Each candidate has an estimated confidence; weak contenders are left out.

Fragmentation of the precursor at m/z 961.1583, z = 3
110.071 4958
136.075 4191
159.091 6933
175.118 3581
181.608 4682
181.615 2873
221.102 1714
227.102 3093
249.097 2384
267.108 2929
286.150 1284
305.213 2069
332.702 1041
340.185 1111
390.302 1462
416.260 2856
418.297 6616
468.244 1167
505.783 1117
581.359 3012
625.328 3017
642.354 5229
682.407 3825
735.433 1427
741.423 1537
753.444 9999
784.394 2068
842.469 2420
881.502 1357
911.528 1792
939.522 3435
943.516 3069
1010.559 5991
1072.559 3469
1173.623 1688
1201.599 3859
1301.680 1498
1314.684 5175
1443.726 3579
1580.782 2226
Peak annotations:
y1: 175.118
y3: 416.260
y5: 642.354
y6: 741.423
y7: 842.469
y8: 943.516
y9: 1072.559
y10: 1201.599
y11: 1314.684
y12: 1443.726
y13: 1580.782
b1: 418.297
b2: 581.359
b3: 682.407
b4: 753.444
b5: 939.522
b6: 1010.559
b7: 1173.623
b8: 1301.680
b10++: 784.394
y2-NH3: 286.150
y5-NH3: 625.328
b4-H2O: 735.433
a1: 390.302
a5: 911.528
int(PE): 227.102
int(HE-H2O): 249.097
int(HE): 267.108
int(PEI): 340.185
int(PEIQ): 468.244
Imm-H: 110.071
Imm-Y: 136.075
Imm-W: 159.091
whole tag: 305.213
Proposed sequence: (+304.21)-LYTAWAYQHELEETTVPEIQR
Match confidence: 99%
Molecular formula: C125[13C]7H198N30[15N]2O40
Bonds covered: 18 of 20
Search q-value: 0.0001
Organism: Homo sapiens
Order taken from the database: P17-E18, I19-Q20

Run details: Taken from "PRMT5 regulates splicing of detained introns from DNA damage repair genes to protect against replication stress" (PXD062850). In terms of species, the sample is from Homo sapiens. Experimental condition: material: Merkel cell carcinoma cells. The digestion used trypsin. These are HCD spectra acquired on Orbitrap Eclipse.